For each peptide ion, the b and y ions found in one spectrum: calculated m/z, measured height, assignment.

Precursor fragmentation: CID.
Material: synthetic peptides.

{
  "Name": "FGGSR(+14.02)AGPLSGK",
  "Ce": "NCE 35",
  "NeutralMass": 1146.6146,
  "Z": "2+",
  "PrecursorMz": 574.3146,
  "ms2": [[857.463, 100, "b9"], [501.303, 59, "y5"], [944.495, 58, "b10"], [291.166, 46, "y3"], [1001.516, 46, "b11"], [558.325, 31, "y6"], [647.326, 25, "b7"], [472.270, 23, "y10++"], [204.134, 20, "y2"], [629.362, 16, "y7"], [519.267, 14, "b5"], [472.751, 9, "b10++"], [443.759, 8, "y9++"], [590.305, 8, "b6"], [943.532, 7, "y10"], [400.243, 6, "y8++"], [1000.553, 5, "y11"], [205.097, 4, "b2"], [372.693, 4, "b8++"], [404.250, 4, "y4"], [429.235, 4, "b9++"], [744.379, 4, "b8"], [799.478, 3, "y8"], [886.510, 3, "y9"], [349.151, 2, "b4"], [262.119, 1, "b3"], [315.184, 1, "y7++"]]
}

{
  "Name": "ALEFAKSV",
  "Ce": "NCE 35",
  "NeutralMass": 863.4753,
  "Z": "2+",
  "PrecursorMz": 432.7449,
  "ms2": [[680.361, 100, "y6"], [551.319, 51, "y5"], [185.128, 47, "b2"], [404.250, 39, "y4"], [333.213, 26, "y3"], [314.171, 22, "b3"], [205.118, 16, "y2"], [747.404, 15, "b7"], [532.277, 13, "b5"], [660.372, 13, "b6"], [374.205, 12, "b7++"], [340.684, 8, "y6++"], [397.226, 8, "y7++"], [461.239, 8, "b4"], [330.689, 2, "b6++"]]
}

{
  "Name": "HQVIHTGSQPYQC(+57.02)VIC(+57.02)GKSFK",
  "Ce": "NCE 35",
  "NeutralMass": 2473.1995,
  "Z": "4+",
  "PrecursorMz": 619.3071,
  "ms2": [[743.863, 100, "y12++"], [726.360, 68, "y6"], [839.444, 59, "y7"], [768.854, 55, "b13++"], [494.752, 50, "b9++"], [779.721, 36, "y20+++"], [566.330, 34, "y5"], [930.443, 34, "y16++"], [688.839, 32, "b12++"], [727.682, 32, "b19+++"], [737.035, 30, "y19+++"], [818.388, 27, "b14++"], [512.905, 25, "b13+++"], [695.336, 25, "y11++"], [478.277, 23, "b4"], [583.623, 23, "b15+++"], [879.919, 23, "y15++"], [776.705, 20, "b20+++"], [851.408, 20, "y14++"], [420.226, 18, "y7++"], [358.696, 16, "b6++"], [459.562, 16, "b12+++"], [543.278, 16, "b10++"], [545.928, 16, "b14+++"], [938.513, 16, "y8"], [1098.543, 16, "y9"], [586.948, 14, "y15+++"], [698.672, 14, "b18+++"], [773.405, 14, "b7"], [807.892, 14, "y13++"], [308.172, 11, "b5++"], [381.213, 11, "y3"], [416.876, 11, "b11+++"], [496.244, 11, "y12+++"], [549.775, 11, "y9++"], [567.941, 11, "y14+++"], [624.810, 11, "b11++"], [666.317, 11, "y17+++"], [874.930, 11, "b15++"], [430.722, 9, "b8++"], [463.893, 9, "y11+++"], [509.308, 9, "y4"], [983.457, 9, "b17++"], [266.125, 7, "b2"], [283.668, 7, "y5++"], [363.684, 7, "y6++"], [365.193, 7, "b3"], [387.206, 7, "b7++"], [469.760, 7, "y8++"], [538.930, 7, "y13+++"], [704.012, 7, "y18+++"], [716.384, 7, "b6"], [954.946, 7, "b16++"], [988.496, 7, "b9"], [294.181, 5, "y2"], [330.170, 5, "b9+++"], [362.521, 5, "b10+++"], [613.805, 5, "y10++"], [636.966, 5, "b16+++"], [655.973, 5, "b17+++"], [860.437, 5, "b8"], [998.972, 5, "y17++"], [1226.602, 5, "y10"], [239.642, 2, "b4++"], [313.509, 2, "y8+++"], [366.853, 2, "y9+++"], [1091.020, 2, "b19++"]]
}

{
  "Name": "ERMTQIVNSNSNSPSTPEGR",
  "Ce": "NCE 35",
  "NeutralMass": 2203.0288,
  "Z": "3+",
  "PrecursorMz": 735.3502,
  "ms2": [[723.334, 100, "y14++"], [743.368, 65, "y7"], [458.236, 64, "y4"], [873.907, 31, "b16++"], [858.450, 23, "b7"], [372.188, 20, "y7++"], [830.400, 19, "y8"], [673.800, 18, "y13++"], [759.382, 18, "b6"], [646.315, 17, "y6"], [687.825, 14, "b12++"], [630.804, 11, "b11++"], [944.443, 11, "y9"], [559.283, 10, "y5"], [616.779, 8, "y12++"], [972.493, 8, "b8"], [1031.475, 8, "y10"], [587.288, 7, "b10++"], [232.140, 6, "y2"], [415.704, 6, "y8++"], [429.729, 6, "b7++"], [823.384, 6, "b15++"], [573.263, 5, "y11++"], [986.955, 5, "b18++"], [1461.675, 5, "b13"], [516.241, 4, "y10++"], [518.239, 4, "b4"], [530.266, 4, "b9++"], [1173.568, 4, "b10"], [1346.593, 4, "y13"], [380.195, 3, "b6++"], [472.725, 3, "y9++"], [486.750, 3, "b8++"], [779.868, 3, "b14++"], [843.906, 3, "y16++"], [1059.525, 3, "b9"], [1260.600, 3, "b11"], [417.191, 2, "b3"], [1145.518, 2, "y11"], [1232.550, 2, "y12"], [1374.643, 2, "b12"], [1445.661, 2, "y14"], [229.622, 1, "y4++"], [286.151, 1, "b2"], [361.183, 1, "y3"], [1015.466, 1, "b19++"]]
}

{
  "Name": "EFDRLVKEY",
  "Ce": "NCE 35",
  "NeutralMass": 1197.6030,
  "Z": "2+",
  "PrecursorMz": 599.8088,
  "ms2": [[509.272, 100, "b8++"], [888.494, 42, "b7"], [760.399, 30, "b6"], [439.219, 21, "y3"], [535.287, 9, "y8++"], [807.472, 7, "y6"], [182.081, 5, "y1"], [404.240, 5, "y6++"], [444.751, 5, "b7++"], [661.330, 5, "b5"], [1017.536, 5, "b8"], [311.124, 4, "y2"], [538.287, 4, "y4"], [548.246, 4, "b4"], [922.499, 4, "y7"]]
}

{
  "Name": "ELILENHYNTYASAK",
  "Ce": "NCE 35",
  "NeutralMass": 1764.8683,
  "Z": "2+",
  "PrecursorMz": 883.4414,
  "ms2": [[705.836, 100, "y12++"], [1168.538, 100, "y10"], [917.436, 76, "y8"], [1054.495, 71, "y9"], [762.378, 65, "y13++"], [1297.581, 65, "y11"], [754.373, 59, "y7"], [640.330, 35, "y6"], [818.920, 35, "y14++"], [849.446, 29, "b7"], [1410.665, 29, "y12"], [1461.701, 29, "b12"], [305.182, 18, "y3"], [356.218, 18, "b3"], [376.219, 18, "y4"], [539.282, 18, "y5"], [1012.510, 18, "b8"], [527.751, 12, "y9++"], [584.773, 12, "y10++"], [598.345, 12, "b5"], [649.294, 12, "y11++"], [1126.553, 12, "b9"], [1227.600, 12, "b10"], [1390.664, 12, "b11"], [1548.733, 12, "b13"], [1619.770, 12, "b14"], [712.388, 6, "b6"]]
}

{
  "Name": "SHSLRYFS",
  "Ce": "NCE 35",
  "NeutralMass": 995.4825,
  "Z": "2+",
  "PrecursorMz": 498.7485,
  "ms2": [[446.227, 100, "b7++"], [772.399, 31, "y6"], [225.098, 19, "b2"], [372.693, 16, "b6++"], [685.367, 9, "y5"], [455.233, 8, "y7++"], [891.447, 3, "b7"], [312.130, 2, "b3"], [572.283, 2, "y4"], [744.379, 2, "b6"], [581.315, 1, "b5"]]
}

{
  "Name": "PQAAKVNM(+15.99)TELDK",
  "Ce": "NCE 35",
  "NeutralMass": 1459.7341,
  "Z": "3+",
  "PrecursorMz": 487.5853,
  "ms2": [[618.319, 100, "y11++"], [682.348, 51, "y12++"], [226.119, 27, "b2"], [657.822, 24, "b12++"], [582.800, 15, "y10++"], [605.314, 13, "y5"], [375.224, 11, "y3"], [547.282, 11, "y9++"], [479.245, 9, "b9++"], [297.156, 7, "b3"], [543.766, 7, "b10++"], [600.308, 7, "b11++"], [866.392, 7, "y7"], [147.113, 5, "y1"], [262.140, 5, "y2"], [368.193, 5, "b4"], [433.700, 5, "y7++"], [595.356, 5, "b6"], [965.461, 5, "y8"], [376.678, 4, "y6++"], [496.288, 4, "b5"], [504.266, 4, "y4"], [752.349, 4, "y6"], [298.182, 2, "b6++"]]
}

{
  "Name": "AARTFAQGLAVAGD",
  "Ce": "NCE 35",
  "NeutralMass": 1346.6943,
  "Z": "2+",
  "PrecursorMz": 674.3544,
  "ms2": [[543.806, 100, "b11++"], [579.325, 82, "b12++"], [1086.605, 72, "b11"], [494.272, 63, "b10++"], [987.537, 55, "b10"], [916.500, 48, "b9"], [746.394, 29, "b7"], [607.836, 26, "b13++"], [618.336, 26, "b6"], [262.103, 20, "y3"], [432.209, 18, "y5"], [361.172, 16, "y4"], [602.314, 16, "y7"], [730.373, 11, "y8"], [458.754, 10, "b9++"], [547.299, 10, "b5"], [603.317, 10, "y12++"], [801.410, 9, "y9"], [803.416, 8, "b8"], [299.183, 5, "b3"], [545.293, 5, "y6"], [638.836, 4, "y13++"], [1049.526, 3, "y11"], [948.479, 2, "y10"], [1157.643, 2, "b12"], [400.230, 1, "b4"]]
}

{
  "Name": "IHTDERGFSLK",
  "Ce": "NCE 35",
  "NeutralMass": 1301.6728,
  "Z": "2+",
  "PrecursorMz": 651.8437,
  "ms2": [[1052.537, 100, "y9"], [836.462, 60, "y7"], [251.150, 59, "b2"], [595.302, 57, "y10++"], [596.267, 48, "b5"], [578.791, 40, "b10++"], [467.225, 26, "b4"], [951.489, 25, "y8"], [522.249, 24, "b9++"], [1156.575, 23, "b10"], [707.420, 15, "y6"], [956.458, 13, "b8"], [526.772, 12, "y9++"], [551.319, 9, "y5"], [1043.490, 9, "b9"], [352.198, 7, "b3"], [347.229, 6, "y3"], [752.369, 6, "b6"], [260.197, 4, "y2"], [354.214, 4, "y6++"], [418.735, 3, "y7++"], [478.733, 3, "b8++"], [809.390, 3, "b7"], [494.297, 2, "y4"], [405.199, 1, "b7++"], [1189.596, 1, "y10"]]
}

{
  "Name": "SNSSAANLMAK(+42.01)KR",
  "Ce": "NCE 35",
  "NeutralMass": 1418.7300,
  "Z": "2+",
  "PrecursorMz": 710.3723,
  "ms2": [[675.397, 100, "y5"], [902.524, 83, "y7"], [609.835, 80, "y11++"], [973.561, 79, "y8"], [544.357, 62, "y4"], [788.481, 47, "y6"], [473.319, 37, "y3"], [1044.598, 25, "y9"], [566.319, 23, "y10++"], [303.214, 16, "y2"], [487.284, 15, "y8++"], [522.803, 14, "y9++"], [1131.630, 14, "y10"], [745.348, 13, "b8"], [666.856, 12, "y12++"], [518.221, 9, "b6"], [1218.662, 8, "y11"], [289.114, 7, "b3"], [394.744, 7, "y6++"], [447.183, 7, "b5"], [632.263, 7, "b7"], [1117.531, 7, "b11"], [451.766, 6, "y7++"], [376.146, 5, "b4"], [876.388, 5, "b9"], [1245.626, 5, "b12"], [947.425, 3, "b10"], [202.082, 2, "b2"], [623.316, 2, "b12++"], [559.269, 1, "b11++"]]
}

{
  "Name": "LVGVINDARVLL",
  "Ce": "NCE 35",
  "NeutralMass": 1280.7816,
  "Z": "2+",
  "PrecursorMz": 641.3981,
  "ms2": [[519.309, 100, "b10++"], [575.851, 84, "b11++"], [913.547, 63, "y8"], [800.462, 36, "y7"], [1069.636, 30, "y10"], [1037.610, 27, "b10"], [469.775, 23, "b9++"], [369.250, 17, "b4"], [938.542, 16, "b9"], [571.393, 13, "y5"], [482.334, 11, "b5"], [584.856, 11, "y11++"], [500.355, 8, "y4"], [686.420, 8, "y6"], [213.160, 7, "b2"], [270.181, 7, "b3"], [711.404, 7, "b7"], [596.377, 6, "b6"], [506.811, 5, "y9++"], [535.322, 5, "y10++"], [782.441, 5, "b8"], [245.186, 4, "y2"], [344.254, 3, "y3"], [1012.615, 3, "y9"], [457.277, 2, "y8++"], [1150.694, 2, "b11"]]
}